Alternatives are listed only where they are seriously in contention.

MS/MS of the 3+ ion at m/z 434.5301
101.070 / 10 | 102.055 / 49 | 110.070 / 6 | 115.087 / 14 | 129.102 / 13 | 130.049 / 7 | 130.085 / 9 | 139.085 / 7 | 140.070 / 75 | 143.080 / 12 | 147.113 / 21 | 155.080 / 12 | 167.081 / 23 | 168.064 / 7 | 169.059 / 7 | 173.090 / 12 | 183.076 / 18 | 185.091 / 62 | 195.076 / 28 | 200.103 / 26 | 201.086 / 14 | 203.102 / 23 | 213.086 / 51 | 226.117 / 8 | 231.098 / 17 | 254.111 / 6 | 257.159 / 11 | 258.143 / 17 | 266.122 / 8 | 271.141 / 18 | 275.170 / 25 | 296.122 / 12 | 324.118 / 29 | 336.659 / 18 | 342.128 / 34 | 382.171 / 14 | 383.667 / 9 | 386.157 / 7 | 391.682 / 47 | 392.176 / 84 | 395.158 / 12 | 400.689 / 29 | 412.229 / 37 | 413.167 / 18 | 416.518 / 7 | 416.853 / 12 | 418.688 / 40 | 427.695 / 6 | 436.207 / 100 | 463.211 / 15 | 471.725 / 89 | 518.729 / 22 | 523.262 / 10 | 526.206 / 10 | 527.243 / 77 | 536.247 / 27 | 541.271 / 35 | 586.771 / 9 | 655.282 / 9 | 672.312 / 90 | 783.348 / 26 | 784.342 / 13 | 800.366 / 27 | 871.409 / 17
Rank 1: ETEAAQMEHQK [confident, 99%]
Elemental formula: C52H84N16O21S | Theoretical neutral mass: 1300.5718 Da | Precursor error: -2.5 ppm | Explained intensity: 74% | Neutral mass: 1300.568 Da | Residues the ladder does not order: none
Fragment annotation: immonium Q at 101.07; a1 at 102.06; immonium H at 110.07; AA-CO internal at 115.09; y1-H2O at 129.10; y1-NH3 at 130.09; AA internal at 143.08; y1 at 147.11; EA-CO internal at 173.09; EA-H2O internal at 183.08; AQ internal at 200.10; EA internal at 201.09; a2 at 203.10; b2-H2O at 213.09; b2 at 231.10; y2-H2O at 257.16; y2-NH3 at 258.14; HQ internal at 266.12; y4^2 at 271.14; y2 at 275.17; y5^2 at 336.66; b3-H2O at 342.13; y6-H2O^2 at 391.68; y6-NH3^2 at 392.18; y6^2 at 400.69; y3 at 412.23; b4-H2O at 413.17; y7-NH3^2 at 427.70; y7^2 at 436.21; y8-NH3^2 at 463.21; y8^2 at 471.73; y4-H2O at 523.26; QMEH internal at 526.21; y9-H2O^2 at 527.24; y9^2 at 536.25; y4 at 541.27; y10^2 at 586.77; y5-NH3 at 655.28; y5 at 672.31; y6-NH3 at 783.35; y6 at 800.37; y7 at 871.41

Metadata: Conditions of this sample: run type: standard. Fragmentation type: HCD. Material: synthetic peptides.